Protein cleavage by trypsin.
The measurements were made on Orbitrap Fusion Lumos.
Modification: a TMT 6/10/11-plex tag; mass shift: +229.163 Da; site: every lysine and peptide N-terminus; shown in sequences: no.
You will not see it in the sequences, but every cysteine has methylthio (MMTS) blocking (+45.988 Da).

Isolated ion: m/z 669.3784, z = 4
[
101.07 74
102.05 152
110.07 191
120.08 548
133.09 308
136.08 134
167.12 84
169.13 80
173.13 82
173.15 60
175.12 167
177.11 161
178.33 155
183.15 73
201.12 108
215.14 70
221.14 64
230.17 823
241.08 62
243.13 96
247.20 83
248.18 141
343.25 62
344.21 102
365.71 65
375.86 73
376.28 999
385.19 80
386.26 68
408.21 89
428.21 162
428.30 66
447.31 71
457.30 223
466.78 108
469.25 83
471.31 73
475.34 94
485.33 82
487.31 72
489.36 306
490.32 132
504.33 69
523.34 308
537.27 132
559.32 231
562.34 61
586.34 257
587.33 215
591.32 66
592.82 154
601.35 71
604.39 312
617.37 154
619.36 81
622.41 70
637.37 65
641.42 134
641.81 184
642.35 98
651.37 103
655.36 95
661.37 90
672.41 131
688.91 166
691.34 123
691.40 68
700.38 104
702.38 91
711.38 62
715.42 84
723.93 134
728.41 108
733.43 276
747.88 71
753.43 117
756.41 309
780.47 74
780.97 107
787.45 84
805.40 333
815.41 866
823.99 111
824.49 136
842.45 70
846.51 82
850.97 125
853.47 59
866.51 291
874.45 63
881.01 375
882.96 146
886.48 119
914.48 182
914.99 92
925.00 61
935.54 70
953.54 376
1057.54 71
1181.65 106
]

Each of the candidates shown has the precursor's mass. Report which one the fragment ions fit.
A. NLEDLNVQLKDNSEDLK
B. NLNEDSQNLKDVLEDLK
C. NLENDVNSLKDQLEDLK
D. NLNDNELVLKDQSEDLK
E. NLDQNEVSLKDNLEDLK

Pick C, NLENDVNSLKDQLEDLK.

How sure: secure, 99%
Peak annotations: 376.28 y(1), 489.36 y(2), 604.39 y(3), 733.43 y(4), 846.51 y(5), 723.93 y(8)(2+), 780.47 y(9)(2+), 823.99 y(10)(2+), 881.01 y(11)(2+), 344.21 b(1), 457.30 b(2), 586.34 b(3), 700.38 b(4), 815.41 b(5), 914.48 b(6), 850.97 b(11)(2+), 914.99 b(12)(2+), 715.42 y(4)-18, 842.45 b(11)-17(2+), 886.48 a(6), 601.35 internal KDQ, 101.07 imm. Q, 102.05 imm. E, 230.17 intact tag, 780.97 y(9)(2+)+i, 824.49 y(10)(2+)+i